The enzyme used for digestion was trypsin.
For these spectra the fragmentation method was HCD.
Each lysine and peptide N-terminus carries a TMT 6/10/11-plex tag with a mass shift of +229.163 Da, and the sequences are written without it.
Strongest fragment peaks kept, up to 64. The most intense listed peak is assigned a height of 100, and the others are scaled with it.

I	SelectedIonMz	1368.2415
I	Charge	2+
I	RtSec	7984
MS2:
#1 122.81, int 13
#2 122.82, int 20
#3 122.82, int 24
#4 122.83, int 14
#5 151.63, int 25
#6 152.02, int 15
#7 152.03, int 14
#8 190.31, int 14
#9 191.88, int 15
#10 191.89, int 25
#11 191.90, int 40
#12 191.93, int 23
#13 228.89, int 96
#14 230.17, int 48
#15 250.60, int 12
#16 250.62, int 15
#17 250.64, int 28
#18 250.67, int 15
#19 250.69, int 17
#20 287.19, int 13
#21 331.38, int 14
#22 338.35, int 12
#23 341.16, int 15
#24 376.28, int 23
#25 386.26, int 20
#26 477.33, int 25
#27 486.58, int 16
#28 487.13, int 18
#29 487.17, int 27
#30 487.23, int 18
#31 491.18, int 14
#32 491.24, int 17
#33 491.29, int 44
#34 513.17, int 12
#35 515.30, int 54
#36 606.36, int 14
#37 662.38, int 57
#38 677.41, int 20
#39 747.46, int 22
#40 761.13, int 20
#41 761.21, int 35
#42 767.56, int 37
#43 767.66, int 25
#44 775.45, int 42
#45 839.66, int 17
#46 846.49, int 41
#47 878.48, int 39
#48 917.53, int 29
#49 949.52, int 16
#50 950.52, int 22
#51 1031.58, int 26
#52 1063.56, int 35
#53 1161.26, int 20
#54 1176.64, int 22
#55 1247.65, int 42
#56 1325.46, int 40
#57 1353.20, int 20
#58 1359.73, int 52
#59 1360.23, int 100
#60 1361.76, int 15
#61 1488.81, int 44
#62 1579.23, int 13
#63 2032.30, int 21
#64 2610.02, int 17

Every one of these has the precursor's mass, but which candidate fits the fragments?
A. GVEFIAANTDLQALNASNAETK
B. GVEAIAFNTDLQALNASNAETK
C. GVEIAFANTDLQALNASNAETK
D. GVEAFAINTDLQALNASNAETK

GVEFIAANTDLQALNASNAETK, listed as A.

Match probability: 0.99
Fragment annotation:
- 230.17: intact tag
- 287.19: b1+
- 376.28: y1+
- 386.26: b2+
- 477.33: y2+
- 515.30: b3+
- 606.36: y3+
- 662.38: b4+
- 677.41: y4+
- 747.46: a5+
- 775.45: b5+
- 846.49: b6+
- 878.48: y6+
- 917.53: b7+
- 949.52: y7+
- 1031.58: b8+
- 1063.56: y8+
- 1176.64: y9+
- 1247.65: b10+
- 1359.73: precursor-NH3++
- 1360.23: precursor-NH3++ isotope
- 1488.81: b12+